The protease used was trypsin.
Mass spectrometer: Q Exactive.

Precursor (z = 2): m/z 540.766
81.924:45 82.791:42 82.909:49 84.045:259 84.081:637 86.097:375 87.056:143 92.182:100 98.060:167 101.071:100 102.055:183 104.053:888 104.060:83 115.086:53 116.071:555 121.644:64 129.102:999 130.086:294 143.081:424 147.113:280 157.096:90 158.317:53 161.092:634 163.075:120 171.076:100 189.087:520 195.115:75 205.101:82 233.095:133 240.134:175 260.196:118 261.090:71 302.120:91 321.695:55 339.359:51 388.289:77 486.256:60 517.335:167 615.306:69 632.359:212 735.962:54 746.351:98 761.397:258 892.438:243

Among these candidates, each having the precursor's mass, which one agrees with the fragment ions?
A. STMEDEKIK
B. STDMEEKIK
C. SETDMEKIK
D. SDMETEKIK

Best fit: A
b and y ions matched: 8 for A, 6 for B, 4 for C and 4 for D.

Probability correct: 0.99
Fragment ions:
ion	m/z
imm E-H2O	84.045
imm K-NH3	84.081
imm L/I	86.097
imm E	102.055
imm M	104.053
y1-H2O	129.102
y1-NH3	130.086
y1	147.113
a2	161.092
b2-H2O	171.076
b2	189.087
int(TM-CO)	205.101
int(TM)	233.095
y2	260.196
int(ME)	261.090
b3-H2O	302.120
y3	388.289
int(DEKI)	486.256
y4	517.335
y5	632.359
y6	761.397
y7	892.438